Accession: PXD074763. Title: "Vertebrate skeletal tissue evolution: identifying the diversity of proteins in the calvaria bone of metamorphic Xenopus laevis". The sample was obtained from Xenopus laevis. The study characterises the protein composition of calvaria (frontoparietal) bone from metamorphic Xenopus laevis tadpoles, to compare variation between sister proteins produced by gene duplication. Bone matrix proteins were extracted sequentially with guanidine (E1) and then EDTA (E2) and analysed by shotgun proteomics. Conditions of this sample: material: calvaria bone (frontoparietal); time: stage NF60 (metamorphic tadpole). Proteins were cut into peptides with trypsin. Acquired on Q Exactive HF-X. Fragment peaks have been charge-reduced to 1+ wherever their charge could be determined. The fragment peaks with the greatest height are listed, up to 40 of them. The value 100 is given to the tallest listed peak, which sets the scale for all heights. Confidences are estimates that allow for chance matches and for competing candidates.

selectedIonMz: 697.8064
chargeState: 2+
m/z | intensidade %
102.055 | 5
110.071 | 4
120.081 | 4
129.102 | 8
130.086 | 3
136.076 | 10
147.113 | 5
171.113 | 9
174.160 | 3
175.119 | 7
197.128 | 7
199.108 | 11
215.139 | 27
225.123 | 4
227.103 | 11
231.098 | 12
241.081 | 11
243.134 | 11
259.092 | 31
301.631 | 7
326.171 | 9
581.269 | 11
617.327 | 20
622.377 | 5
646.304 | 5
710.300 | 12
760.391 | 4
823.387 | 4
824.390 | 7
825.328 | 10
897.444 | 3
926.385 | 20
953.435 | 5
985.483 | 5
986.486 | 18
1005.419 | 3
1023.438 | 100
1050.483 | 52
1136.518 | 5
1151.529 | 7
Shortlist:
* EELPTEDYNER (prob. 0.99)
PTMs: none
Elemental formula: C58H87N15O25
Theoretical neutral mass: 1393.5998 Da
Error: -1.1 ppm
Explained intensity: 56%
Bonds covered: 5 of 10
Protein: F5/8 type C domain-containing protein (aebp1.L, A0A974HU55)
Protein positions: 289-299
Observed mass: 1393.598 Da
Annotated peaks: 175.119 [y1], 581.269 [y4], 926.385 [y7], 1023.438 [y8], 1136.518 [y9], 259.092 [b2], 1005.419 [y8-18], 241.081 [b2-18], 102.055 [a1], 231.098 [a2], 171.113 [int PT-28], 199.108 [int PT], 215.139 [int EL-28], 225.123 [int EL-18], 243.134 [int EL], 136.076 [Y immonium]